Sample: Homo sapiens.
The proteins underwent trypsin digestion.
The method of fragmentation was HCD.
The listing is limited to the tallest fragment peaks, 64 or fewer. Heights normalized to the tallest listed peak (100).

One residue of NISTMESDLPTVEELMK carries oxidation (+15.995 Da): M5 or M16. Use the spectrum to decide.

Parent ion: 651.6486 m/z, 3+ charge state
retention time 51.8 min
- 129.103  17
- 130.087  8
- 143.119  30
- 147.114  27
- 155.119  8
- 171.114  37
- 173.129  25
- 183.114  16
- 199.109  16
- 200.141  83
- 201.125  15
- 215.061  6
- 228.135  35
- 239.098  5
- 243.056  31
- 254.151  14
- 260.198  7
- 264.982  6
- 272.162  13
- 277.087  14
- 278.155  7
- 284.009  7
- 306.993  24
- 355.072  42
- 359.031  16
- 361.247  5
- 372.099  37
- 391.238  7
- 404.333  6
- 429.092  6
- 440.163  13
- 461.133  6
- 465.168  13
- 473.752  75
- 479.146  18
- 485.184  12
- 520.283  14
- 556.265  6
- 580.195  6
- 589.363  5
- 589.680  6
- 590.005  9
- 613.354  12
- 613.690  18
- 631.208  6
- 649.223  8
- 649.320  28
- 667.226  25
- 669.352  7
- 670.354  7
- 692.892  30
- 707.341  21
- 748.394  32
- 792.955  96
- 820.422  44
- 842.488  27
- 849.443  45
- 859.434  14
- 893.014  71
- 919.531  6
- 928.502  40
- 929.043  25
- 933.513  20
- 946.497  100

The site of modification is M5; the peptide is NISTM(+15.99)ESDLPTVEELMK. Modification at M5 explains y8++ at 473.752, y7+ at 849.443 and y8+ at 946.497; modification at M16 does not.

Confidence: 0.99
What each peak is:
m/z 129.103: y1-H2O+
m/z 130.087: y1-NH3+
m/z 147.114: y1+
m/z 200.141: a2+
m/z 228.135: b2+
m/z 278.155: y2+
m/z 391.238: y3+
m/z 465.168: int STM(+15.99)E
m/z 473.752: y8++
m/z 479.146: int M(+15.99)ESD
m/z 520.283: y4+
m/z 556.265: int PTVEE
m/z 649.320: y5+
m/z 669.352: int PTVEEL
m/z 748.394: y6+
m/z 849.443: y7+
m/z 946.497: y8+